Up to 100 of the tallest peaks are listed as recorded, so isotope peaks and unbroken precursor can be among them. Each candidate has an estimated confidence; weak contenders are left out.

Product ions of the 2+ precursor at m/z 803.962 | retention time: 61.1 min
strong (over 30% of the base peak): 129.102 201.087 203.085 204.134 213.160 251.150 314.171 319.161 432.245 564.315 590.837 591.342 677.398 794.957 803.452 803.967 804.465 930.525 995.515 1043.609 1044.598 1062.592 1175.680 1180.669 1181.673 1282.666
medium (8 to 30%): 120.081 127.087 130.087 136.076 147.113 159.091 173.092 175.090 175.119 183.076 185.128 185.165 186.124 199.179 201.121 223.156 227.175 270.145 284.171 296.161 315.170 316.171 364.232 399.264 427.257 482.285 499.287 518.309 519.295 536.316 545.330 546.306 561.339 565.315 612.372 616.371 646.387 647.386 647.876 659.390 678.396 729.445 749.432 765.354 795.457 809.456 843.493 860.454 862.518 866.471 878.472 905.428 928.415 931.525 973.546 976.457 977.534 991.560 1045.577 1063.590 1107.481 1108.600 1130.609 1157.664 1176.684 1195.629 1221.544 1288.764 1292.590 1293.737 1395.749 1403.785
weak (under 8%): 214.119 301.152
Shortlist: {"EALIHISNLALIDGK": "99%"}
Mods: none
Formula: C72H123N19O22
Calculated mass: 1605.9090 Da
Intensity explained: 67%
Cleavages seen: 13 of 14
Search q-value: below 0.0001
Neutral mass: 1605.909 Da
Marked peaks:
129.102,y1-H2O
130.087,y1-NH3
147.113,y1
173.092,a2
183.076,b2-H2O
185.128,int AL
186.124,y2-H2O
199.179,int LI-CO
201.087,b2
204.134,y2
223.156,int IH-CO
227.175,int LI
251.150,int IH
296.161,b3-H2O
301.152,y3-H2O
314.171,b3
319.161,y3
364.232,int LIH
427.257,b4
432.245,y4
536.316,a5
545.330,y5
546.306,b5-H2O
564.315,b5
565.315,b5 iso1
590.837,y11++
591.342,y11++ iso1
616.371,y6
647.386,y12++
659.390,b6-H2O
677.398,b6
678.396,b6 iso1
729.445,y7
794.957,precursor-H2O++
795.457,precursor-H2O++ iso1
803.967,precursor++
804.465,precursor++ iso1
843.493,y8
878.472,b8
930.525,y9
931.525,y9 iso1
973.546,b9-H2O
991.560,b9
1043.609,y10
1045.577,b10-NH3
1062.592,b10
1063.590,b10 iso1
1157.664,b11-H2O
1175.680,b11
1176.684,b11 iso1
1180.669,y11
1181.673,y11 iso1
1288.764,b12
1403.785,b13

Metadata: The sample material stems from Maribacter sp. MAR_2009_72. Recorded for this sample: strain: MAR_2009_72 (DSM 29384); material: cells; medium: HaHa_100V with 0.3 g/L casamino acids; treatment: galactose; dose: 2 g/L; time: harvest at OD600 0.25. Cleaved with trypsin. Instrument = Q Exactive HF; fragmentation = HCD.